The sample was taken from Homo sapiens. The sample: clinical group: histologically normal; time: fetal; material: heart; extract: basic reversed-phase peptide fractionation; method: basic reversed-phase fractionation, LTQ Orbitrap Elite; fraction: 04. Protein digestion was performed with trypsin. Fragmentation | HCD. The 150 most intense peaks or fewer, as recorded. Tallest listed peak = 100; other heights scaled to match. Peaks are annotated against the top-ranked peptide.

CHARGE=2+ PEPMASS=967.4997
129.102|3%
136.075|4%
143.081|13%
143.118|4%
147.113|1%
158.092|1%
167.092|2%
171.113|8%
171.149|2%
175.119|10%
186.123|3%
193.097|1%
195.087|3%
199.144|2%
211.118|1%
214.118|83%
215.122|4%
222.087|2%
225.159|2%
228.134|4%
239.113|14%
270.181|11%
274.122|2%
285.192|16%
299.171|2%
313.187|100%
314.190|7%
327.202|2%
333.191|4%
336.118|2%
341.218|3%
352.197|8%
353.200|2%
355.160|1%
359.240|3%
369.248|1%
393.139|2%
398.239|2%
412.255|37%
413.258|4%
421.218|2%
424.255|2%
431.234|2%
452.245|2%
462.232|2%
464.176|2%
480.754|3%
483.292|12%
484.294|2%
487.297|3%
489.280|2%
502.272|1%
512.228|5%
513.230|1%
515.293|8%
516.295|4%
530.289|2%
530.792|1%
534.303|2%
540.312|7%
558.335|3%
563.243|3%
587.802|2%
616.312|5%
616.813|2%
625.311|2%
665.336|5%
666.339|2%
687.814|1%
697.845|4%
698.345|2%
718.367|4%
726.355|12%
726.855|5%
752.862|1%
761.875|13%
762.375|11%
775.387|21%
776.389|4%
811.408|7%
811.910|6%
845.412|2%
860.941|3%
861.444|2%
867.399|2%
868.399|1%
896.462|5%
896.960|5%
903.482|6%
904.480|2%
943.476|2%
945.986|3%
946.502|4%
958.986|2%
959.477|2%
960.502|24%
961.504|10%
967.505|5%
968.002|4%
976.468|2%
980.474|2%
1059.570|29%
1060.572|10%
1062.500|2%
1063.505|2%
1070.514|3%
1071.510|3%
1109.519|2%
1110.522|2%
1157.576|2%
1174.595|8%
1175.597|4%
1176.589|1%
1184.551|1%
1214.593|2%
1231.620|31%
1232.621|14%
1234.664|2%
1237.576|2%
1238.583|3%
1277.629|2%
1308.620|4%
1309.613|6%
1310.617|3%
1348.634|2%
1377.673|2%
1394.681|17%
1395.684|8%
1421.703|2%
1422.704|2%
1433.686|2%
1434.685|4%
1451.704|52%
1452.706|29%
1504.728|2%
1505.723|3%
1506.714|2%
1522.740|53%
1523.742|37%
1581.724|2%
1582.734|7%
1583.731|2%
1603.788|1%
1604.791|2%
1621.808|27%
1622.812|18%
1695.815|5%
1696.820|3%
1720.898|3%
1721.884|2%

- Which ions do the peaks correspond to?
  175.12 -> y1 +R | 359.24 -> y3 +AL | 487.30 -> y4 +Q | 558.34 -> y5 +A | 718.37 -> y6 +C[Carbamidomethyl] | 775.39 -> y7 +G | 903.48 -> y8 +K | 960.50 -> y9 +G | 480.75 -> y9²⁺ | 1059.57 -> y10 +V | 530.29 -> y10²⁺ | 1174.60 -> y11 +D | 587.80 -> y11²⁺ | 1231.62 -> y12 +G | 616.31 -> y12²⁺ | 1394.68 -> y13 +Y | 697.85 -> y13²⁺ | 1451.70 -> y14 +G | 726.36 -> y14²⁺ | 1522.74 -> y15 +A | 761.88 -> y15²⁺ | 1621.81 -> y16 +V | 811.41 -> y16²⁺ | 860.94 -> y17²⁺ +V | 896.46 -> y18²⁺ +A | 143.08 -> b1 +[Carbamyl]-V | 214.12 -> b2 +A | 313.19 -> b3 +V | 412.26 -> b4 +V | 483.29 -> b5 +A | 540.31 -> b6 +G | 158.09 -> y1-NH3 | 943.48 -> y9-NH3 | 1157.58 -> y11-NH3 | 1214.59 -> y12-NH3 | 1433.69 -> y14-H2O | 1434.69 -> y14-NH3 | 1504.73 -> y15-H2O | 1505.72 -> y15-NH3 | 752.86 -> y15-H2O²⁺ | 1603.79 -> y16-H2O | 1604.79 -> y16-NH3 | 186.12 -> a2 | 285.19 -> a3 | 958.99 -> parent-NH3²⁺ | 143.12 -> internal AV-CO | 171.11 -> internal AV | 171.15 -> internal VV-CO | 199.14 -> internal VV | 228.13 -> internal VAG | 270.18 -> internal AVV | 327.20 -> internal VVAG | 336.12 -> internal YGD | 341.22 -> internal AVVA | 393.14 -> internal GYGD | 136.08 -> Imm-Y | 215.12 -> b2 isotope | 314.19 -> b3 isotope | 413.26 -> b4 isotope | 484.29 -> b5 isotope | 530.79 -> y10²⁺ isotope | 616.81 -> y12²⁺ isotope | 698.35 -> y13²⁺ isotope | 726.86 -> y14²⁺ isotope | 762.38 -> y15²⁺ isotope | 776.39 -> y7 isotope | 811.91 -> y16²⁺ isotope | 861.44 -> y17²⁺ isotope | 896.96 -> y18²⁺ isotope | 904.48 -> y8 isotope | 961.50 -> y9 isotope | 1060.57 -> y10 isotope | 1175.60 -> y11 isotope | 1232.62 -> y12 isotope | 1395.68 -> y13 isotope | 1452.71 -> y14 isotope | 1506.71 -> y15-NH3 isotope | 1523.74 -> y15 isotope | 1622.81 -> y16 isotope

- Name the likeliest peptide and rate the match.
  1. [Carbamyl]-VAVVAGYGDVGKGC[Carbamidomethyl]AQALR: 0.99

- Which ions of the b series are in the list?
  b1, b2, b3, b4, b5 and b6.

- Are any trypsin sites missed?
  1, after K12.